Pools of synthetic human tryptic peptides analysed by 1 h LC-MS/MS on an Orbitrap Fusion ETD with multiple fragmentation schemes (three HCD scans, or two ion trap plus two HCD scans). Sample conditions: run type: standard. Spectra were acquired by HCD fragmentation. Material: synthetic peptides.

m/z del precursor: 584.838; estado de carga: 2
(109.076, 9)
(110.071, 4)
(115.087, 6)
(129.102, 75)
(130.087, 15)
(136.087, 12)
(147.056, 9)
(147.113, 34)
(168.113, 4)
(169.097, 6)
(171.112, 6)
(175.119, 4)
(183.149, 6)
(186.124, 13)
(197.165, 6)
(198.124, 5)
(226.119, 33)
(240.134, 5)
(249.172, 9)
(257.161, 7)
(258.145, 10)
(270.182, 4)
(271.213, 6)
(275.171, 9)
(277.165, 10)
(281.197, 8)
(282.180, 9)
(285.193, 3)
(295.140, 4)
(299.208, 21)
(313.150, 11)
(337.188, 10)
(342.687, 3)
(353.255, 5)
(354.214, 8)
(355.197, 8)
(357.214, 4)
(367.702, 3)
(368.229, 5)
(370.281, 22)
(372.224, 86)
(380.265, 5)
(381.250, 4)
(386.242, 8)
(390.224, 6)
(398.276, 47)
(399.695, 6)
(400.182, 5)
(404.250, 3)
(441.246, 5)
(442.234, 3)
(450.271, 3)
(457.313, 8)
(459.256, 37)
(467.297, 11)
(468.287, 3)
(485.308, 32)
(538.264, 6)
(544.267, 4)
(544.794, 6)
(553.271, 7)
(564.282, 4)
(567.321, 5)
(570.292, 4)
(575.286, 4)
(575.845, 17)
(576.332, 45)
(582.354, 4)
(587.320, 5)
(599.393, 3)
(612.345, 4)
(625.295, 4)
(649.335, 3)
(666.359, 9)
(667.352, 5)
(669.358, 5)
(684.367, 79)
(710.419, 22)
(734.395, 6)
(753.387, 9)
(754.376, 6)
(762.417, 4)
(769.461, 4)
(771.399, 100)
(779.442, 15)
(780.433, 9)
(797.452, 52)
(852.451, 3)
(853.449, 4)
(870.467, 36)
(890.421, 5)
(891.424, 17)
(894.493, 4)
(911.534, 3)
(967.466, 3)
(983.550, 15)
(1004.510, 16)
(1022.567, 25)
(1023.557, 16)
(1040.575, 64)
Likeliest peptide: KGLVSPQSPQK
Assignment confidence: 99%
Modifications: none; Molecular formula: C51H89N15O16; Share of listed intensity explained: 75%; Bond coverage: 10 of 10; Neutral mass: 1167.661 Da; Order taken from the database: none
Fragment assignments: 129.102 = y1-18 | 130.087 = y1-17 | 147.113 = y1 | 168.113 = b2-18 | 169.097 = b2-17 | 171.112 = GL internal | 186.124 = b2 | 198.124 = PQ-28 internal | 226.119 = PQ internal | 257.161 = y2-18 | 258.145 = y2-17 | 270.182 = GLV internal | 271.213 = a3 | 275.171 = y2 | 281.197 = b3-18 | 282.180 = b3-17 | 295.140 = SPQ-18 internal | 299.208 = b3 | 313.150 = SPQ internal | 342.687 = y6^2 | 354.214 = y3-18 | 355.197 = y3-17 | 357.214 = GLVS internal | 370.281 = a4 | 372.224 = y3 | 380.265 = b4-18 | 381.250 = b4-17 | 390.224 = b8-18^2 | 398.276 = b4 | 400.182 = SPQS internal | 441.246 = y4-18 | 442.234 = y4-17 | 457.313 = a5 | 459.256 = y4 | 467.297 = b5-18 | 485.308 = b5 | 538.264 = PQSPQ internal | 570.292 = y5-17 | 587.320 = y5 | 666.359 = y6-18 | 684.367 = y6 | 710.419 = b7 | 753.387 = y7-18 | 754.376 = y7-17 | 769.461 = a8 | 771.399 = y7 | 779.442 = b8-18 | 797.452 = b8 | 852.451 = y8-18 | 870.467 = y8 | 983.550 = y9 | 1022.567 = b10 | 1040.575 = y10